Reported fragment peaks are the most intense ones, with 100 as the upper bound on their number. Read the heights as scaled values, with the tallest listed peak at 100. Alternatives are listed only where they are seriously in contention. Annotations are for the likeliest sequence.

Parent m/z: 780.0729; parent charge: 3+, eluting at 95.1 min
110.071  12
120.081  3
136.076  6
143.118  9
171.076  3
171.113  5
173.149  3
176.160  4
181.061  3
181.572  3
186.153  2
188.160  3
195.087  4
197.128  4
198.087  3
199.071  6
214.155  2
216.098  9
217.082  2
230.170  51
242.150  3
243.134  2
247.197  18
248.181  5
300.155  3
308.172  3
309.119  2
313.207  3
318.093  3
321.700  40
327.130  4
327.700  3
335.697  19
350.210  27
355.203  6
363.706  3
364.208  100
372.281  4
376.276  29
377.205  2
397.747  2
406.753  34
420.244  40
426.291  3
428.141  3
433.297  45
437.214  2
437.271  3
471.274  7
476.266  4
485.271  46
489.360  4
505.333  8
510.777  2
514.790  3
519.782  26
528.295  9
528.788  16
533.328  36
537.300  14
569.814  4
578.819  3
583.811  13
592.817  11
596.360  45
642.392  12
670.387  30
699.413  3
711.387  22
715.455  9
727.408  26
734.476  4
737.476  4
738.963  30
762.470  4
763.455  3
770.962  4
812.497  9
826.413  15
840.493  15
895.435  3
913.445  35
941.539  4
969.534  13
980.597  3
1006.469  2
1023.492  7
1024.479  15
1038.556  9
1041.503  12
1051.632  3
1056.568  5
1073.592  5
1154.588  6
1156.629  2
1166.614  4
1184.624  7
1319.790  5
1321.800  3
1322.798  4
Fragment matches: y1 376.28, y2 433.30, y3 596.36, y4 711.39, y5 826.41, y6 913.45, y7 1041.50, y8 1154.59, b1 420.24, b2 533.33, b3 670.39, b3++ 335.70, b4 727.41, b4++ 364.21, b5 840.49, b6 969.53, b6++ 485.27, b7 1056.57, b7++ 528.79, b8 1184.62, b8++ 592.82, y6-H2O 895.44, y7-H2O 1023.49, y7-NH3 1024.48, b4-H2O++ 355.20, b6-H2O++ 476.27, b7-H2O 1038.56, b7-H2O++ 519.78, b8-H2O 1166.61, b8-H2O++ 583.81, a2 505.33, a3 642.39, a4 699.41, a5 812.50, a6 941.54, a8 1156.63, int GL-CO 143.12, int GL 171.11, int HG 195.09, int SQ-H2O 198.09, int ES-H2O 199.07, int QI-CO 214.16, int SQ 216.10, int ES 217.08, int QI 242.15, int LE 243.13, int GLE 300.16, int LHG 308.17, int SDD 318.09, int HGLE 437.21, immonium H 110.07, immonium Y 136.08, whole tag 230.17
Possible sequences:
  (tmt)-W(kyn)LHGLESQIQSDDYGK(tmt): fairly confident, 90%
Monoisotopic mass: 2337.2007 Da; Matched intensity: 72%; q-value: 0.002; Species: Mus musculus; Residues the ladder does not order: none

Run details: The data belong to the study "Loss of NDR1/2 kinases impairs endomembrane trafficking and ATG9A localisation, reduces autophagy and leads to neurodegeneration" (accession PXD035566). Sample from Mus musculus. Conditions of this sample: strain: C57BL/6J background; material: hippocampus; time: postnatal day 20; extract: total proteome (phospho-enrichment flow-through), high-pH reversed-phase fraction; tmt mix: 5 control and 5 Ndr1/2 double knockout hippocampi; fraction: high-pH fraction 4. Proteolysis: trypsin. Measured on Orbitrap Eclipse (HCD).